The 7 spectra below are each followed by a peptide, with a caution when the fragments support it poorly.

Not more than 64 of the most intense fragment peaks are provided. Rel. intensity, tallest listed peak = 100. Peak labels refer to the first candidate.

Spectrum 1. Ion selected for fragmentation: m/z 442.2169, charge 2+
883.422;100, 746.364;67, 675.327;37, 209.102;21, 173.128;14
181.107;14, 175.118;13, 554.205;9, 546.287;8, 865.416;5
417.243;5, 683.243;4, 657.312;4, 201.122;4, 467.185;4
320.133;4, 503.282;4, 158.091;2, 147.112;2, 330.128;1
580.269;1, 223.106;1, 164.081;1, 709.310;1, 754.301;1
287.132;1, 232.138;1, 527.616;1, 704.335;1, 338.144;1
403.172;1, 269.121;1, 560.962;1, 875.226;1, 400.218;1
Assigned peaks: y1 (175.12), y3 (417.24), y4 (546.29), y5 (675.33), y6 (746.36), b2 (209.10), b3 (338.14), b4 (467.19), b5 (580.27), b6 (709.31), y1-NH3 (158.09), y2-NH3 (287.13), y3-NH3 (400.22), y5-H2O (657.31), b3-H2O (320.13), a2 (181.11), p (883.42), internal-AEE (330.13)
Best hit: HAEELER, probability 99%
Mods: none | Molecular formula: C36H58N12O14 | Calculated mass: 882.4195 Da | Organism: Homo sapiens

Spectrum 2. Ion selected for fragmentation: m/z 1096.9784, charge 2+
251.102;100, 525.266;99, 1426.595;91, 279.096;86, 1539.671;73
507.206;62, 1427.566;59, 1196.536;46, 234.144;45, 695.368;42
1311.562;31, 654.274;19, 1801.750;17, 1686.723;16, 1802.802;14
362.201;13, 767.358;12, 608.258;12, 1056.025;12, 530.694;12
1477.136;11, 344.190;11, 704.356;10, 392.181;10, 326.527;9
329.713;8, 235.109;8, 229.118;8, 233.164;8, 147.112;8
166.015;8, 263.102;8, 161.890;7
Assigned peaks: y1 (147.11), y2 (234.14), y3 (362.20), y4 (525.27), y6 (695.37), y10 (1196.54), y11 (1311.56), y12 (1426.60), y13 (1539.67), y15 (1801.75), b2 (279.10), b3 (392.18), b4 (507.21), b5 (654.27), b6 (767.36), y3-H2O (344.19), a2 (251.10), internal-LD (229.12), internal-DF-CO (235.11), internal-DF (263.10)
Best hit: DYLDFLDDEEDQGIYQSK, probability 99%
Mods: none | Molecular formula: C96H137N21O38 | Calculated mass: 2191.9433 Da | Organism: Homo sapiens

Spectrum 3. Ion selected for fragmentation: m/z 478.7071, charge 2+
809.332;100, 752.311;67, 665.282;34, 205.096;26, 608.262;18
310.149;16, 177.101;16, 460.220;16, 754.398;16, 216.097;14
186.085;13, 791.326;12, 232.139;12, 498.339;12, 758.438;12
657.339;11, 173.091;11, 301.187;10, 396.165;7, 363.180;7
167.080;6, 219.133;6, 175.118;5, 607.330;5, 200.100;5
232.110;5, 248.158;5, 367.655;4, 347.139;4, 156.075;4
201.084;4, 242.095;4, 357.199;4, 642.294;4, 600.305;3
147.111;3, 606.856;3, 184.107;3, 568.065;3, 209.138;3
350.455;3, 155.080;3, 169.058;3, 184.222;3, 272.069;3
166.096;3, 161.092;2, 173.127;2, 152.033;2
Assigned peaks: y1 (175.12), y2 (232.14), y3 (363.18), y5 (608.26), y6 (665.28), y7 (752.31), y8 (809.33), b2 (205.10), y7-H2O^2 (367.66), y8-H2O (791.33), y8-H2O^2 (396.17), a2 (177.10)
Best hit: FGSGMNMGR, probability 99%
Mods: none | Molecular formula: C38H61N13O12S2 | Calculated mass: 955.4004 Da | Organism: Homo sapiens

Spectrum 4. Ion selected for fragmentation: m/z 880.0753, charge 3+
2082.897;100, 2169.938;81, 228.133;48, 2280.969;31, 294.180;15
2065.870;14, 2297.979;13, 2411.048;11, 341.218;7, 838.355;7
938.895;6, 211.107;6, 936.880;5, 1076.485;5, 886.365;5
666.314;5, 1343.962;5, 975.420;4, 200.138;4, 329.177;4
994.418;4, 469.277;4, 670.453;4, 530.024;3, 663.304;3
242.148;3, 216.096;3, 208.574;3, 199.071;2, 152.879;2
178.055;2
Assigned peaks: y2 (294.18), y6 (666.31), y8 (838.36), y9 (975.42), y16^2 (886.37), y17^2 (936.88), y19 (2082.90), y20 (2169.94), y21 (2297.98), y22 (2411.05), b2 (228.13), b3 (341.22), b4 (469.28), y19-NH3 (2065.87), y20-H2O^2 (1076.49), y21-NH3 (2280.97), b2-NH3 (211.11), a2 (200.14), internal-QS (216.10), internal-IQ (242.15)
Best hit: LNIQSPLTSQENSHNHGDGAEDFK, probability 90%
Mods: none | Molecular formula: C110H168N34O42 | Calculated mass: 2637.2055 Da | Organism: Homo sapiens

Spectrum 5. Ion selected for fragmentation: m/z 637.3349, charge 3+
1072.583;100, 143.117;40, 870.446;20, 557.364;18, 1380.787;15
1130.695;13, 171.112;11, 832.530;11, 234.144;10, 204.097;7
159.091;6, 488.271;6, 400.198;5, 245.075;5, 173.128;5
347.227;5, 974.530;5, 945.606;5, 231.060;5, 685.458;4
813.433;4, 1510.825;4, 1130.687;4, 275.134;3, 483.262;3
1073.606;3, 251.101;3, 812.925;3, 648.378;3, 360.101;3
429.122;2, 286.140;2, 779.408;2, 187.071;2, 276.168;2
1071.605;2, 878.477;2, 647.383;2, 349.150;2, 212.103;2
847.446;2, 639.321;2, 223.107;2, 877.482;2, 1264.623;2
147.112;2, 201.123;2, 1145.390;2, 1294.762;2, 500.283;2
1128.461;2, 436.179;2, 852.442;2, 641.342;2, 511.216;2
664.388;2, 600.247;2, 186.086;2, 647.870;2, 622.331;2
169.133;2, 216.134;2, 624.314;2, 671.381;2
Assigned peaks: no assignments
Best hit: no confident match

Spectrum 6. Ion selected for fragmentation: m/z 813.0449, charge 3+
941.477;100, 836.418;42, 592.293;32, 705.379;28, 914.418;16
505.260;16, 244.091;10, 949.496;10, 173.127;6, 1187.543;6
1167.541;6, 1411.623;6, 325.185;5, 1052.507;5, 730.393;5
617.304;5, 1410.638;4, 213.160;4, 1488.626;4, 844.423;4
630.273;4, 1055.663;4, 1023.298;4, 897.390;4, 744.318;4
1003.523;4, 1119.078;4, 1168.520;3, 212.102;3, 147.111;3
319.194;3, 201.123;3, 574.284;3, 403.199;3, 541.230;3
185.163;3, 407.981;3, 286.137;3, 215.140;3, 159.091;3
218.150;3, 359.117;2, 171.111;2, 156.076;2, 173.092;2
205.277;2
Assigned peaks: no assignments
Best hit: no reliable match

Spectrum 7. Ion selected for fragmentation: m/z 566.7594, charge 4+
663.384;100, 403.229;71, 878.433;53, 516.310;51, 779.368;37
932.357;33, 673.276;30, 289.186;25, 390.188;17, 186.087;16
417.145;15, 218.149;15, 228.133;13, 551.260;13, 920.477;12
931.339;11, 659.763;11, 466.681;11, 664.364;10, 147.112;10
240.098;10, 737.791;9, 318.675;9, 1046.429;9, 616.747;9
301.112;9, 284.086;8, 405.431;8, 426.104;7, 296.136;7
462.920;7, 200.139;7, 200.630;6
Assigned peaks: no assignments
Best hit: none found

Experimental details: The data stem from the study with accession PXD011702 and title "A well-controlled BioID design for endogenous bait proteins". Taxon: Homo sapiens. Cleaved with trypsin. Which instrument? Q Exactive. Multiply charged fragments may be listed at their singly charged m/z, since the data were charge-deconvoluted.